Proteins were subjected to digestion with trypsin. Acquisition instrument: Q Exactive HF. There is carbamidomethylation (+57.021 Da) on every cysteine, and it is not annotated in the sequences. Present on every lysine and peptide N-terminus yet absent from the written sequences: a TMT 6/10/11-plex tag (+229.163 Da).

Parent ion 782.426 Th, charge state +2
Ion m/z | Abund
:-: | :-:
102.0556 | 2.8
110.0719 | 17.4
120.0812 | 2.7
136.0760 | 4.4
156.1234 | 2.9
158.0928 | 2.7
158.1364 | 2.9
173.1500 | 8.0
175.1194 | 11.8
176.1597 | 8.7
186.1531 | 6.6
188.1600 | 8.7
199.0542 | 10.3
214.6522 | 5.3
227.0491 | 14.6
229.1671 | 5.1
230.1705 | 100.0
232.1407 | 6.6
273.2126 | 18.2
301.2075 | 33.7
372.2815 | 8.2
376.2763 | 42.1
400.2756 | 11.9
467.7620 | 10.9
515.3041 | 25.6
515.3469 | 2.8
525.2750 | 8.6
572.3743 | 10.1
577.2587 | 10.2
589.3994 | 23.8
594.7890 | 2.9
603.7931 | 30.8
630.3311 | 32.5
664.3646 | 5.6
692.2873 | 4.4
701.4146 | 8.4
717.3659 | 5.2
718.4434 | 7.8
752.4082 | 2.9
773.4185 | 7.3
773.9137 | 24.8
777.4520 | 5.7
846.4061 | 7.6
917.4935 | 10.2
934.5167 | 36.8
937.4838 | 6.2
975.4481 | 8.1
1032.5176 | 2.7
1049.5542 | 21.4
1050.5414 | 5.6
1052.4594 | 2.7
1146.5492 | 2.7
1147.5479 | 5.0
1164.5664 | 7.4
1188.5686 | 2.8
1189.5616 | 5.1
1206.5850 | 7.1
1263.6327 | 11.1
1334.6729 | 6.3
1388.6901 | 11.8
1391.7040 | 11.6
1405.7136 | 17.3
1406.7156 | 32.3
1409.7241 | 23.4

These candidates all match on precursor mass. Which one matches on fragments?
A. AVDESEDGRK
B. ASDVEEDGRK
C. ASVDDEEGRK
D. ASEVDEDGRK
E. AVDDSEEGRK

E (AVDDSEEGRK).

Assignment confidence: firm
Fragment matches: y1 at 376.2763 | y3 at 589.3994 | y4 at 718.4434 | y6 at 934.5167 | y6(2+) at 467.7620 | y7(2+) at 525.2750 | y8 at 1164.5664 | y9 at 1263.6327 | b1 at 301.2075 | b2 at 400.2756 | b3 at 515.3041 | b4 at 630.3311 | b5 at 717.3659 | b6 at 846.4061 | b7 at 975.4481 | b9 at 1188.5686 | b9(2+) at 594.7890 | y2-17 at 515.3469 | y3-17 at 572.3743 | y4-17 at 701.4146 | y6-17 at 917.4935 | y7-17 at 1032.5176 | y8-17 at 1147.5479 | a1 at 273.2126 | a2 at 372.2815 | precursor-18(2+) at 773.4185 | precursor-17(2+) at 773.9137 | imm. E at 102.0556 | whole tag at 230.1705